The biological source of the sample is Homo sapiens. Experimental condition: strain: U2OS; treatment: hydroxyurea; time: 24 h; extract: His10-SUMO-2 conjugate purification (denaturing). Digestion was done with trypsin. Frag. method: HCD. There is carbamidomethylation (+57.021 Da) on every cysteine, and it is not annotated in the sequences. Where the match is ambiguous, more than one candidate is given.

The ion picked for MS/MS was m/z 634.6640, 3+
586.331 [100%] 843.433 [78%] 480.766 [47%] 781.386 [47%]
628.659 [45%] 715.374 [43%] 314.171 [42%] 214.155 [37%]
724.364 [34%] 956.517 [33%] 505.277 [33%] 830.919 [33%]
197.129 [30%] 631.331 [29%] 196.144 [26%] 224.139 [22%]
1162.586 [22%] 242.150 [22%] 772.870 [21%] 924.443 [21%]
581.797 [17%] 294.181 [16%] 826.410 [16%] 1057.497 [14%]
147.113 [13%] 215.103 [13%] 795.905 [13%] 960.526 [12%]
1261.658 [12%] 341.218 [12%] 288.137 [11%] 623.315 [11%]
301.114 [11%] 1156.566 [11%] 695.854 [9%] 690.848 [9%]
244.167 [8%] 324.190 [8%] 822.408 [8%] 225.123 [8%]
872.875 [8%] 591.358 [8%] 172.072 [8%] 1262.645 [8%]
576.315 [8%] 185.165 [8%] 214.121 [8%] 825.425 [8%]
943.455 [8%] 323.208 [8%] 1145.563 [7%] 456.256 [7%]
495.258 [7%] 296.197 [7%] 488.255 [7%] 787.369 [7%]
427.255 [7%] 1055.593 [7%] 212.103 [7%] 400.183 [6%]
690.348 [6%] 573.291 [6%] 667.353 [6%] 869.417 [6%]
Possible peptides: {"QLVNGEVSDERVAPNFK": 0.99}
PTMs: none | Elemental formula: C82H132N24O28 | Intensity explained: 56% | From protein: Remodeling and spacing factor 1 (RSF1, Q96T23) | Organism: Homo sapiens | Measured neutral mass: 1900.970 Da
Marked peaks:
586.331 [100%] [n/a] 843.433 [78%] [n/a] 480.766 [47%] [y8(2+)] 781.386 [47%] [y14(2+)]
628.659 [45%] [prec-H2O(3+)] 715.374 [43%] [n/a] 314.171 [42%] [n/a] 214.155 [37%] [a2]
724.364 [34%] [y13(2+)] 956.517 [33%] [n/a] 505.277 [33%] [y4] 830.919 [33%] [y15(2+)]
197.129 [30%] [n/a] 631.331 [29%] [y11(2+)] 196.144 [26%] [n/a] 224.139 [22%] [b2-H2O]
1162.586 [22%] [y10] 242.150 [22%] [b2] 772.870 [21%] [y14-NH3(2+)] 924.443 [21%] [b9-H2O]
581.797 [17%] [y10(2+)] 294.181 [16%] [y2] 826.410 [16%] [n/a] 1057.497 [14%] [n/a]
147.113 [13%] [y1] 215.103 [13%] [n/a] 795.905 [13%] [b15-H2O(2+)] 960.526 [12%] [y8]
1261.658 [12%] [y11] 341.218 [12%] [b3] 288.137 [11%] [n/a] 623.315 [11%] [b6-H2O]
301.114 [11%] [int NGE] 1156.566 [11%] [n/a] 695.854 [9%] [y12(2+)] 690.848 [9%] [b13-NH3(2+)]
244.167 [8%] [n/a] 324.190 [8%] [b3-NH3] 822.408 [8%] [y15-NH3(2+)] 225.123 [8%] [b2-NH3]
872.875 [8%] [n/a] 591.358 [8%] [n/a] 172.072 [8%] [int NG] 1262.645 [8%] [n/a]
576.315 [8%] [y5] 185.165 [8%] [n/a] 214.121 [8%] [int VN] 825.425 [8%] [n/a]
943.455 [8%] [n/a] 323.208 [8%] [b3-H2O] 1145.563 [7%] [y10-NH3] 456.256 [7%] [int ERVA]
495.258 [7%] [b5-NH3] 296.197 [7%] [n/a] 488.255 [7%] [y4-NH3] 787.369 [7%] [n/a]
427.255 [7%] [n/a] 1055.593 [7%] [n/a] 212.103 [7%] [int PN] 400.183 [6%] [int VNGE]
690.348 [6%] [b13-H2O(2+)] 573.291 [6%] [n/a] 667.353 [6%] [n/a] 869.417 [6%] [n/a]